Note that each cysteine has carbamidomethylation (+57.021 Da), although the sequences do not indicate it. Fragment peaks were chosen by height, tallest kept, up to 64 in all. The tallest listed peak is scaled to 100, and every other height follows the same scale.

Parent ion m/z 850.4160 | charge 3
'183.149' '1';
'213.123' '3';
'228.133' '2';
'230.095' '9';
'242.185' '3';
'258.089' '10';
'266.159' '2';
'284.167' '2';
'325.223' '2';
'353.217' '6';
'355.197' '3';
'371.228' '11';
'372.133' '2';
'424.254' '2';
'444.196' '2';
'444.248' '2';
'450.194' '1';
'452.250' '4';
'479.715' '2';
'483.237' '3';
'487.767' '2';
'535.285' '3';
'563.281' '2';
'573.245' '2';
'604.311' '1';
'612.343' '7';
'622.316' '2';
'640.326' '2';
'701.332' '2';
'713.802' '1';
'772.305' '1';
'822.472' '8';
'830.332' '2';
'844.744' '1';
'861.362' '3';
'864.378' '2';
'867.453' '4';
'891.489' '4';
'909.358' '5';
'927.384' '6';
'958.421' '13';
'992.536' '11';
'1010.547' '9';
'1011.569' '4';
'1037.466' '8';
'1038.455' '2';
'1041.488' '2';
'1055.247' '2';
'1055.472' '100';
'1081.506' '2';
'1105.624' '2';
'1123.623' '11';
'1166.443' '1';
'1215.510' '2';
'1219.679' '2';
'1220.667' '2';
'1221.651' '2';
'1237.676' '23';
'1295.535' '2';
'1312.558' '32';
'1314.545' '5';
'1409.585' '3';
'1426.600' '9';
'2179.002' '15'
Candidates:
* KLEPSGPISTINPCPPCKECHK, 99%
Formula: C108H177N31O34S3
Calculated monoisotopic mass: 2548.2236 Da
Intensity explained: 84%
Bonds covered: 16 of 21
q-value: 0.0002
Precursor neutral mass: 2548.226 Da
Order not shown by the fragments: K1-L2, S5-P7, S9-T10, H21-K22
Annotation: 284.167: y2, 444.196: y3, 573.245: y4, 701.332: y5, 861.362: y6, 958.421: y7, 479.715: y7^2, 1055.472: y8, 1215.510: y9, 1312.558: y10, 1426.600: y11, 713.802: y11^2, 864.378: y14^2, 1041.488: y18^2, 2179.002: y19, 242.185: b2, 371.228: b3, 355.197: b7^2, 822.472: b8, 1010.547: b10, 1123.623: b11, 1237.676: b12, 266.159: y2-H2O, 1037.466: y8-H2O, 1038.455: y8-NH3, 1295.535: y10-NH3, 1409.585: y11-NH3, 1081.506: y19-NH3^2, 353.217: b3-H2O, 891.489: b9-H2O, 992.536: b10-H2O, 1105.624: b11-H2O, 1219.679: b12-H2O, 844.744: precursor-NH3^3, 228.133: int. IN, 230.095: int. PC-CO, 258.089: int. PC, 372.133: int. NPC, 452.250: int. PSGPI, 483.237: int. PPCK, 772.305: int. PPCKEC

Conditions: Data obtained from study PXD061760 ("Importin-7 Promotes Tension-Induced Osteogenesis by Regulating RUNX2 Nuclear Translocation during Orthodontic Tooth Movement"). Sample source (organism): Rattus norvegicus. Sample details: material: bone marrow mesenchymal stem cells (lysate); pull-down: anti-IPO7 antibody; extract: immunoprecipitate. Enzyme used for proteolysis: trypsin. Which instrument? Q Exactive. These are deconvoluted peaks, so an ion of higher charge, the precursor included, can appear at its 1+ m/z.